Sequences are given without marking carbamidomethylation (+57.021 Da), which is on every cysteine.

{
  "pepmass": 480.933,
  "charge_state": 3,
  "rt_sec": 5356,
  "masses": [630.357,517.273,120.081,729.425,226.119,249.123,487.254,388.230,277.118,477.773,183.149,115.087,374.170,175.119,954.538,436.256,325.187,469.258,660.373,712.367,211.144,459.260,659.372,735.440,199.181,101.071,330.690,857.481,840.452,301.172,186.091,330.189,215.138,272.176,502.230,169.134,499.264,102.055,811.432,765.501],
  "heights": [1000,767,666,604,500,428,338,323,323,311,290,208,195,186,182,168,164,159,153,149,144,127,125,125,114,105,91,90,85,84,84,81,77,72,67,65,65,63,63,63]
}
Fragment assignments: 175.119 is y1; 388.230 is y3; 517.273 is y4; 630.357 is y5; 729.425 is y6; 857.481 is y7; 954.538 is y8; 477.773 is y8(2+); 277.118 is b2; 374.170 is b3; 487.254 is b4; 712.367 is b6; 811.432 is b7; 499.264 is y4-H2O; 840.452 is y7-NH3; 469.258 is y8-NH3(2+); 249.123 is a2; 459.260 is a4; 183.149 is int. PL-CO; 211.144 is int. PL; 226.119 is int. PQ; 325.187 is int. PQV; 436.256 is int. PLPQ; 101.071 is Q immonium; 102.055 is E immonium; 120.081 is F immonium
Possible identities:
- FEPLPQVLENVR	0.99
PTMs: none
Formula: C66H105N17O19
Calculated monoisotopic mass: 1439.7773 Da
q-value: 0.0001
Protein: Phosphoglucosamine mutase (glmM, A0ABX6EL20)
Location: 368-379
Neutral mass: 1439.777 Da
Stretches of unproven order: F1-E2, N10-V11

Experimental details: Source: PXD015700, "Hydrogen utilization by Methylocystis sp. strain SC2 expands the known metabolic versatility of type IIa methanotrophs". In terms of species, the sample is from Methylocystis hydrogenophila. Sample details: strain: SC2; material: cells. Protease: trypsin. Instrument for these spectra: Q Exactive.